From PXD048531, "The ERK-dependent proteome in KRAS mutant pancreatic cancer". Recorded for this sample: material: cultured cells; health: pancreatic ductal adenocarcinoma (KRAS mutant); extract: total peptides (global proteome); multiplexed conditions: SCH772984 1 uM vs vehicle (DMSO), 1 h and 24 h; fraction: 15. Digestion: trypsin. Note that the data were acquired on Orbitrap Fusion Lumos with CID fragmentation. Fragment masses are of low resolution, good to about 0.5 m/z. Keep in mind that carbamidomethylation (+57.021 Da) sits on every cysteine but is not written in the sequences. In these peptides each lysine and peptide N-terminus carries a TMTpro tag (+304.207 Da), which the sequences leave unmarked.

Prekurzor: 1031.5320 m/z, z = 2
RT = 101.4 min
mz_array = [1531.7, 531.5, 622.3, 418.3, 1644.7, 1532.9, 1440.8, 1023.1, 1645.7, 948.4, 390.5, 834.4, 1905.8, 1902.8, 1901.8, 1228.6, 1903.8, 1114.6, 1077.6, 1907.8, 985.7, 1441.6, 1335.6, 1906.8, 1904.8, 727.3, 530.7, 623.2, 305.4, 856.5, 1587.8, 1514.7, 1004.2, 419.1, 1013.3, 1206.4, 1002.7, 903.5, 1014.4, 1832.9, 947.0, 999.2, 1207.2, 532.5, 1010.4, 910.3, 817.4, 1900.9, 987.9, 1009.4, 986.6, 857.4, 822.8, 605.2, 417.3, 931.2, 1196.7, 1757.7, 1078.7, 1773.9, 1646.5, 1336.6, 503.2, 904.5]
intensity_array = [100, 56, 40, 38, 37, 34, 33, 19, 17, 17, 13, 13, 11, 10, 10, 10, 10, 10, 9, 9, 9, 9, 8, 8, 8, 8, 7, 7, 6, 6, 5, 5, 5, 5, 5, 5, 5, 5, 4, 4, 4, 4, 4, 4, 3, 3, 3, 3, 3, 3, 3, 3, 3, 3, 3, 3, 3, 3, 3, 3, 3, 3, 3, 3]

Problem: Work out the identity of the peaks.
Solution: 1531.7: y12, 531.5: b2, 622.3: y4, 418.3: b1, 1644.7: y13, 1532.9: y12 iso1, 1440.8: b10, 1645.7: y13 iso1, 948.4: y7, 390.5: a1, 834.4: y6, 1228.6: b8, 1114.6: b7, 1077.6: y8, 985.7: b6, 1441.6: b10 iso1, 1335.6: y10, 727.3: b4, 623.2: y4 iso1, 856.5: b5, 1587.8: b11, 1514.7: y12-NH3, 419.1: b1 iso1, 1206.4: y9, 532.5: b2 iso1, 817.4: y6-NH3, 986.6: b6 iso1, 857.4: b5 iso1, 1078.7: y8 iso1, 1773.9: b12, 1336.6: y10 iso1

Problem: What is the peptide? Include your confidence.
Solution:
#1 IIPVEEENPDFWNR: 0.99

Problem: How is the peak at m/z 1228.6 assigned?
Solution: The ion at m/z 1228.6 is b8, corresponding to the first 8 residues (IIPVEEEN), charge 1+.

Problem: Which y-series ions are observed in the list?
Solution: y4, y6, y7, y8, y9, y10, y12 and y13.

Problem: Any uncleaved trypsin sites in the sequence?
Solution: No missed cleavages.

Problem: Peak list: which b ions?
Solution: b1, b2, b4, b5, b6, b7, b8, b10, b11 and b12.